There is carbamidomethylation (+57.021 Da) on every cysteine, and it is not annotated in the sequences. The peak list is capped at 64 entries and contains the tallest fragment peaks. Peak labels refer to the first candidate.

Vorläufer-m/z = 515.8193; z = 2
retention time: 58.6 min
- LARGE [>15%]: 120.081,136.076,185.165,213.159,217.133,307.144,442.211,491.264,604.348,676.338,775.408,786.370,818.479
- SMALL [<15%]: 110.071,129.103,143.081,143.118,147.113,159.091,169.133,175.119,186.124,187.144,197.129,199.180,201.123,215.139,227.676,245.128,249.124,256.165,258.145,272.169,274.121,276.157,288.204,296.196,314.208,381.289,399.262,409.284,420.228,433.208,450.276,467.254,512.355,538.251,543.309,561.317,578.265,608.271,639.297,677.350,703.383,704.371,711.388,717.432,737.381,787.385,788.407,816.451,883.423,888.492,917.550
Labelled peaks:
185.165	a_2
818.479	y_7
604.348	y_5
213.159	b_2
491.264	y_4
307.144	y_2
420.228	y_3
187.144	internal TL-CO
717.432	y_6
314.208	b_3
201.123	internal VT
147.113	y_1
215.139	internal TL
129.103	y_1-H2O
917.550	y_8
274.121	internal LC
399.262	internal TLLA
197.129	internal TL-H2O
450.276	y_8-H2O^2+
296.196	b_3-H2O
409.284	b_4-H2O
Assignment: LVTLLALCK (almost certain)
Modified residues: only the fixed ones
Explained intensity: 51%
Bonds covered: 8 of 8
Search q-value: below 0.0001
Source protein: Multimerin-2 (MMRN2, Q9H8L6)
Location: 65-73

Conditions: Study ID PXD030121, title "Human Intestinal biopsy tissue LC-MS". Sample origin: Homo sapiens. Experimental condition: material: colon biopsy tissue; clinical group: severe ulcerative colitis; treatment: none (no infliximab history). Protease for the digest: trypsin. Measured on Orbitrap Exploris 480 (HCD).